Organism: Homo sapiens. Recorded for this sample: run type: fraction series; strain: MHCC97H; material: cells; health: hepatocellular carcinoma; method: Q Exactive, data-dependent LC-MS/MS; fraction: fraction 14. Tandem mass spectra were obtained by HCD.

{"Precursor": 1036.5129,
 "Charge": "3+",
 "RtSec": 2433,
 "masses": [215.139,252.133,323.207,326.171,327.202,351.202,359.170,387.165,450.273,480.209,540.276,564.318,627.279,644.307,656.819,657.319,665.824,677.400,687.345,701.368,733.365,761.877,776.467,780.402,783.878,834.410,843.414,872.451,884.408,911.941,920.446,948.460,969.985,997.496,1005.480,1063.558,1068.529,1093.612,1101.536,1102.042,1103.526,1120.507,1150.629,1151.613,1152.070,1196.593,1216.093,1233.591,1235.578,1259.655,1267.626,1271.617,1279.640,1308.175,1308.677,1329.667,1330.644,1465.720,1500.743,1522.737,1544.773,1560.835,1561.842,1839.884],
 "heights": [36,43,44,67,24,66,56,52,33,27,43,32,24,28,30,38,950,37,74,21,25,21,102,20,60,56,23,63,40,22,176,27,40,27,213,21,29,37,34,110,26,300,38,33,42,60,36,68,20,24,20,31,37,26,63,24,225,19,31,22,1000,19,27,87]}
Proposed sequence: RYC(+57.02)AGWADKIQGRTIPIDGNFFTYTR selected as M+1, probability 75%; or RYC(+57.02)AGWADKIQ(+0.98)GRTIPIDGNFFTYTR, probability 15%
Protein: Aldehyde dehydrogenase 1A1 (ALDH1A1, P00352)
Position in protein: 131-156
Neutral mass: 3106.517 Da (M+1 peak)
Identified fragments for the first candidate:
- 215.14: internal TI
- 326.17: internal PID
- 540.28: y4
- 644.31: internal PIDGNF
- 656.82: y11-H2O++
- 657.32: y11-NH3++
- 665.82: y11++
- 687.35: y5
- 834.41: y6
- 948.46: y7
- 1005.48: y8
- 1120.51: y9
- 1233.59: y10
- 1330.64: y11
- 1544.77: y13